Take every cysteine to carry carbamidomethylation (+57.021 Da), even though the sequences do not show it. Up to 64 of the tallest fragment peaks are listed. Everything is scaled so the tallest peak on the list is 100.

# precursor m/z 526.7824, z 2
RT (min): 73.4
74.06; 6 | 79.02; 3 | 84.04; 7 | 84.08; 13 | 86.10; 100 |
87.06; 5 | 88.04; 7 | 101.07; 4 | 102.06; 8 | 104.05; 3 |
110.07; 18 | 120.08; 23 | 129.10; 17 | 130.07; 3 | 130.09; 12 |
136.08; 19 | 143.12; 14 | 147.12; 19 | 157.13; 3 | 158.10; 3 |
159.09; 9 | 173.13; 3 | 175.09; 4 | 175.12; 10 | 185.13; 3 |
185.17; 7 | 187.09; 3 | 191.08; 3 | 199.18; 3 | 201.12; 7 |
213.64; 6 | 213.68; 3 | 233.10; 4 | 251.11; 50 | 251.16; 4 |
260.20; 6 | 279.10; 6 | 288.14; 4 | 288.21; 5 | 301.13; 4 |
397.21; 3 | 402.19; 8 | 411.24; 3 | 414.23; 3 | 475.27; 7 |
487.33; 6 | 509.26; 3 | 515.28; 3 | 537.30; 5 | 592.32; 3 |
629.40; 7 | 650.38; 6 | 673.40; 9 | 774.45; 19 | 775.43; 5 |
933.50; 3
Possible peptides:
1. DYTWNLLK - secure
Precursor error: +15.6 ppm
Explained intensity: 59%
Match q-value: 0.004
Protein's organism: Homo sapiens
Observed mass: 1051.550 Da
Order not fixed by the main ion series: D1-Y2, N5-L6
Matched peaks: 86.10 (imm. L/I), 251.11 (a2), 136.08 (imm. Y), 774.45 (y6), 147.12 (y1), 129.10 (y1-H2O), 84.08 (imm. K-NH3), 130.09 (y1-NH3), 159.09 (imm. W), 673.40 (y5), 88.04 (a1), 260.20 (y2), 279.10 (b2), 487.33 (y4), 74.06 (imm. T), 87.06 (imm. N), 288.14 (int(TW)), 301.13 (int(WN))

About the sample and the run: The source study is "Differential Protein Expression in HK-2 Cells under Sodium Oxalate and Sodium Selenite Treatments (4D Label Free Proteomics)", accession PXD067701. Derived from Homo sapiens. The sample: strain: HK-2; material: cells; treatment: sodium oxalate. The protease used was trypsin. Fragmentation: HCD; instrument: Q Exactive.